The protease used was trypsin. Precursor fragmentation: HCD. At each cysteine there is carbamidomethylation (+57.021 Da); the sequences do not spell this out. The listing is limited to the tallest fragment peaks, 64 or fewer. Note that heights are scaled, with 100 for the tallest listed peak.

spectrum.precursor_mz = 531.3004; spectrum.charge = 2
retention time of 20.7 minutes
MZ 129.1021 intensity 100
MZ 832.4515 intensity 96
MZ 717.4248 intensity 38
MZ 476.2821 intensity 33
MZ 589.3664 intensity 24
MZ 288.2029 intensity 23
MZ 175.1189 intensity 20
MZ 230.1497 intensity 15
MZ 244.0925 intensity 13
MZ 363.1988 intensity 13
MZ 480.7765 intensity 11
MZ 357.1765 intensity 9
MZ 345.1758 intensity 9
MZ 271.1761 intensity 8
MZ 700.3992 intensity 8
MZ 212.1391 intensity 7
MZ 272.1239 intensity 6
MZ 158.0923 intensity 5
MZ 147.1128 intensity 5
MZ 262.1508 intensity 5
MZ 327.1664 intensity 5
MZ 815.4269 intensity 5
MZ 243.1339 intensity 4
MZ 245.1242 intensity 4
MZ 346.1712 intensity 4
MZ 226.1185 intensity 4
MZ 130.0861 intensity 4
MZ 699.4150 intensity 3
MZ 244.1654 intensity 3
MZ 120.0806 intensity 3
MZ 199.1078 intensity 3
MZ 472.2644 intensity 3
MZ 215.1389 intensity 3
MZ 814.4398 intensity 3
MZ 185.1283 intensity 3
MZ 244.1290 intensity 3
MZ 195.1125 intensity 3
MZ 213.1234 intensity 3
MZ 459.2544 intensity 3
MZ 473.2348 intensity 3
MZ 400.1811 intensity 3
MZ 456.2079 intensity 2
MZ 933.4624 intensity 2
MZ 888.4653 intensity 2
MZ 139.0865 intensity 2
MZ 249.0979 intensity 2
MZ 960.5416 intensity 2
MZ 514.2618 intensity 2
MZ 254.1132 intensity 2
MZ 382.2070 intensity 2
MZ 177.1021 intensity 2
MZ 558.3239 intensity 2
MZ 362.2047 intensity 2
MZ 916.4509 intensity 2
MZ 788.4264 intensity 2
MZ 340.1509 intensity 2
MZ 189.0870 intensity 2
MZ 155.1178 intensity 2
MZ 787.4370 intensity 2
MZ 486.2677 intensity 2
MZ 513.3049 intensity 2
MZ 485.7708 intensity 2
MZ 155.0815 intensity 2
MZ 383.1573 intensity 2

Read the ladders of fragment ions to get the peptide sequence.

The uncharged mass of the precursor at m/z 531.3004 (2+) is 1060.586 Da.

The y-ion series, read from the C-terminus, with a start of 19.018 (water plus a proton):
y1 175.1189: +156.1011 = R
y2 262.1508: +87.0319 = S
y3 363.1988: +101.0480 = T
y4 476.2821: +113.0833 = L/I
y5 589.3664: +113.0843 = L/I
y6 717.4248: +128.0584 = Q
y7 832.4515: +115.0267 = D
y8 960.5416: +128.0901 = K
Between the last y ion and the whole peptide (MH+): 101.05 = T

The b series is read from the N-terminus and starts from a proton (1.007):
b2 230.1497: +229.1424 = perhaps K + T (order unknown)
b3 345.1758: +115.0261 = D
b4 473.2348: +128.0590 = Q

Assigned peptide TKDQILTSR, theoretical mass 1060.588 Da. Note that the steps do not separate L from I.

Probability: 99%
Fragment matches: 158.0923 is y(1)-NH3+; 175.1189 is y(1)+; 189.0870 is int. TS; 212.1391 is b(2)-H2O+; 213.1234 is b(2)-NH3+; 215.1389 is int. LT; 230.1497 is b(2)+; 244.0925 is int. DQ; 244.1290 is int. KD; 245.1242 is y(2)-NH3+; 262.1508 is y(2)+; 327.1664 is b(3)-H2O+; 345.1758 is b(3)+; 346.1712 is y(3)-NH3+; 357.1765 is int. DQI; 363.1988 is y(3)+; 456.2079 is b(4)-NH3+; 459.2544 is y(4)-NH3+; 472.2644 is y(8)-NH3++; 473.2348 is b(4)+; 476.2821 is y(4)+; 480.7765 is y(8)++; 589.3664 is y(5)+; 700.3992 is y(6)-NH3+; 717.4248 is y(6)+; 814.4398 is y(7)-H2O+; 815.4269 is y(7)-NH3+; 832.4515 is y(7)+; 960.5416 is y(8)+